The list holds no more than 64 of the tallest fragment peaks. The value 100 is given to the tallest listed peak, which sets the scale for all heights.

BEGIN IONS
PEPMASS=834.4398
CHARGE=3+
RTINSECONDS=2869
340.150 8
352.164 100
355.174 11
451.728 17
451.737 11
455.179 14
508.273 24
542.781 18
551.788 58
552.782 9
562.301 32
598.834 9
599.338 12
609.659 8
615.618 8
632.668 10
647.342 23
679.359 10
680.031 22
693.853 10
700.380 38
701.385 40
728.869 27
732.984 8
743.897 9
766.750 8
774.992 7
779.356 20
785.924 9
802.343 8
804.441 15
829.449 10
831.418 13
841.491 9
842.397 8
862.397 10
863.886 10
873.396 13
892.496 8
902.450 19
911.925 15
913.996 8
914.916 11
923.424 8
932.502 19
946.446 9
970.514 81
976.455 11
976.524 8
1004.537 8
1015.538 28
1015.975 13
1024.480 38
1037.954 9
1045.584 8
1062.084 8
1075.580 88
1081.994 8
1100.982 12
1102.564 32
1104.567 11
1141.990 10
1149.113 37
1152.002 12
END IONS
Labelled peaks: y2 at 352.16 | y4 at 562.30 | y6 at 804.44 | y7 at 932.50 | y8 at 1045.58 | y12 2+ at 743.90 | b7 at 700.38 | b8 at 831.42 | b9 at 902.45 | b9 2+ at 451.73 | b10 at 1015.54 | b10 2+ at 508.27 | b11 at 1102.56 | b11 2+ at 551.79 | b14 2+ at 728.87 | b18 2+ at 970.51 | b20 2+ at 1075.58 | b21 2+ at 1149.11 | b11-H2O 2+ at 542.78 | int(PWA) at 355.17
Peptide matches:
1) RAISQSGMALSPWAIQKNPLFW - firm, 99%
Chemical formula: C116H177N31O29S
Mass error: -2.9 ppm
Share of listed intensity explained: 56%
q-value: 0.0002
Protein: Bile salt-activated lipase (Cel, Q64285)
Protein positions: 235-256
Species: Mus musculus

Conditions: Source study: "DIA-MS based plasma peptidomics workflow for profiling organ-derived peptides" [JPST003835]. Sample: Mus musculus. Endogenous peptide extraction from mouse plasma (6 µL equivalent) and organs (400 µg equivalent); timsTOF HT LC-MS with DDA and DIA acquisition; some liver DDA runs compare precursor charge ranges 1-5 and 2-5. The sample: material: pancreas; extract: endogenous peptide extract. Data were acquired on peptides that had not been treated with a protease. Instrument | timsTOF HT.